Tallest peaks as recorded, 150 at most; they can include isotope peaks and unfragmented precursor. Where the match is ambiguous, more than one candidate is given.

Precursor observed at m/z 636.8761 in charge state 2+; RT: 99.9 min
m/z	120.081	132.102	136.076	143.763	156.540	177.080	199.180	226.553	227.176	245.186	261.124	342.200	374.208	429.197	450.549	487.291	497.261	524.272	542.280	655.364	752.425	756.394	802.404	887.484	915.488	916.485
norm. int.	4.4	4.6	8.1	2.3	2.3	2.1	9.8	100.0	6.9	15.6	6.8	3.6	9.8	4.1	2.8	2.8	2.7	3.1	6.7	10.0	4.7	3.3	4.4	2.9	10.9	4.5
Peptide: ILAEDLPYIIL
Estimated confidence: tentative
Other possibilities: LLAEDLPYIIL (tentative)
Leucine and isoleucine cannot be told apart here.
Identified fragments, assuming the first:
mz,ion
132.102,y1
136.076,Y immonium
199.180,a2
227.176,b2
245.186,y2
374.208,internal LPY
429.197,internal LAED
487.291,internal LPYI
524.272,b5-H2O
542.280,b5
655.364,b6
752.425,b7
887.484,a8
915.488,b8
916.485,b8 13C

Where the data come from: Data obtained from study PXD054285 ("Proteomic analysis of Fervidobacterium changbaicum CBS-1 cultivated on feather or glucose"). The specimen is from Fervidobacterium changbaicum. Digestion protease: trypsin. Spectra were acquired on Orbitrap Exploris 480.